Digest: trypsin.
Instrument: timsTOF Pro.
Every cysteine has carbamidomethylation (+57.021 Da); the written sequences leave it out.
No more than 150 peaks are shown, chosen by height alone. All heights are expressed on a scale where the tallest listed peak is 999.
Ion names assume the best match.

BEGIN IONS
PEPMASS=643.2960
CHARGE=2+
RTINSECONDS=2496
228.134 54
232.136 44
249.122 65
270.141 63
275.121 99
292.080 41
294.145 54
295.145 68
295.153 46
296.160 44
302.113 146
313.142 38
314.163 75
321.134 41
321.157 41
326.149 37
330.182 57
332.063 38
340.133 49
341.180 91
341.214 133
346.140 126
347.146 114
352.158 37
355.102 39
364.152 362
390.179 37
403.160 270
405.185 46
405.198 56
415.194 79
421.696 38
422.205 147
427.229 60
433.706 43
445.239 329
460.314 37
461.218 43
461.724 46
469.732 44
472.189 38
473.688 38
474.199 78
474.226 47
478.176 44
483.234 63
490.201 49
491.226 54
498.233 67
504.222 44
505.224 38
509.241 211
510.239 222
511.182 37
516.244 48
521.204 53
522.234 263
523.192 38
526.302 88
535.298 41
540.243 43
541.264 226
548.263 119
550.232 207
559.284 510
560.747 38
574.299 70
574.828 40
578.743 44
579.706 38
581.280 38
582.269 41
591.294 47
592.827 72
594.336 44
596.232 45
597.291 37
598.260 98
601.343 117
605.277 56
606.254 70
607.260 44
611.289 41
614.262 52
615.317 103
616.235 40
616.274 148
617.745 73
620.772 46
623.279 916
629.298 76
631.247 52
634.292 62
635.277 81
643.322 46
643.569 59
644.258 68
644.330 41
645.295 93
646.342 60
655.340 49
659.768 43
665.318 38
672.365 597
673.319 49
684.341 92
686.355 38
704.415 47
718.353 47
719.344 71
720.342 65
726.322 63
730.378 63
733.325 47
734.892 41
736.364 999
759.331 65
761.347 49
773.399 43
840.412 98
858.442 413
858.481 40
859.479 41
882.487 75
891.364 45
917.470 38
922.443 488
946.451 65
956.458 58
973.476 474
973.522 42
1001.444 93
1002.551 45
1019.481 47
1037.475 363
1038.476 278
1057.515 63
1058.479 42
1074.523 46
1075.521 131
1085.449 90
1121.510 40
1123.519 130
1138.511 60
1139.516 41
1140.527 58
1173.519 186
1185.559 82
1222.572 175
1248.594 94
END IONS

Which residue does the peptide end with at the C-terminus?
Lysine, K.

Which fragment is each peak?
294.145 is y2, 422.205 is y3, 509.241 is y4, 623.279 is y5, 736.364 is y6, 922.443 is y7, 461.724 is y7++, 1037.475 is y8, 1138.511 is y9, 249.122 is b2, 364.152 is b3, 550.232 is b4, 405.185 is y3-NH3, 445.239 is y4-CH4SO, 491.226 is y4-H2O, 559.284 is y5-CH4SO, 605.277 is y5-H2O, 606.254 is y5-NH3, 672.365 is y6-CH4SO, 718.353 is y6-H2O, 719.344 is y6-NH3, 858.442 is y7-CH4SO, 973.476 is y8-CH4SO, 510.239 is y8-H2O++, 1074.523 is y9-CH4SO, 1121.510 is y9-NH3, 560.747 is y9-H2O++, 346.140 is b3-H2O, 645.295 is b5-H2O, 759.331 is b6-H2O, 522.234 is a4, 634.292 is parent-H2O++, 403.160 is int TDW, 415.194 is int DWI, 516.244 is int TDWI, 607.260 is y5-NH3 iso1, 720.342 is y6-NH3 iso1, 1038.476 is y8 iso1, 1139.516 is y9 iso1, 1140.527 is y9 iso2

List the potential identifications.
FTDWINSQM[Oxidation]K, 99%

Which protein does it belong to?
Plasminogen (A0A8C7VDQ1, Oncorhynchus mykiss), residues 809 to 818 (not unique: other genes encoding it, 12).